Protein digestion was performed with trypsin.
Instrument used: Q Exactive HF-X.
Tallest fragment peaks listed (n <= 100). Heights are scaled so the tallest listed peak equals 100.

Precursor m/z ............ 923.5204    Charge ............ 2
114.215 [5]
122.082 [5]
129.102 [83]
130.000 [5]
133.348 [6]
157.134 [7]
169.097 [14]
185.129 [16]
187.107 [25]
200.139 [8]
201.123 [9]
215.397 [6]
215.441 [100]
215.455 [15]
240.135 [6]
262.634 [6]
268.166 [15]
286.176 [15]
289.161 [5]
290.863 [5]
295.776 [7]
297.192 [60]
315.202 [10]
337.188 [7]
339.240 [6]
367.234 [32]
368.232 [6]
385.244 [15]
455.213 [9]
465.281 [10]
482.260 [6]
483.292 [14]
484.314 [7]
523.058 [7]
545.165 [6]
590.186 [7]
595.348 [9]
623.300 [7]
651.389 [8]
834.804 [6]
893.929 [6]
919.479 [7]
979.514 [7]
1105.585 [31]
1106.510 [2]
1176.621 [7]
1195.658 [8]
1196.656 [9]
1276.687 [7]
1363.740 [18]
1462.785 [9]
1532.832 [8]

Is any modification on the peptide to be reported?
No reportable modification.

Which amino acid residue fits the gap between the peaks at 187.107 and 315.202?
Gap: 128.095 | Match: lysine (K) | Residue mass: 128.095

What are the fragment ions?
y2 187.11, y3 315.20, y5 483.29, y7 651.39, y11 1105.59, b2 185.13, b3 286.18, b4 385.24, b5 484.31, b11 1195.66, b13 1363.74, y2-18 169.10, y3-18 297.19, y4-18 368.23, b3-18 268.17, b4-18 367.23, b6-18 595.35, a2 157.13, internal APA 240.14, internal PAPA 337.19, internal PVEE 455.21, internal PAPAK 465.28, internal PVEEPA 623.30, b11 iso1 1196.66

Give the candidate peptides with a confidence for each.
* ALTVVEKPVEEPAPAKPA [0.99]

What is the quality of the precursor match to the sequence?
The deviation from the calculated m/z of 923.5197 is +0.8 ppm.

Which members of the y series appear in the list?
y2, y3, y5, y7 and y11.

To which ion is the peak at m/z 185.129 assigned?
m/z 185.129 is assigned as b2, that is, the first 2 residues (AL), charge 1+.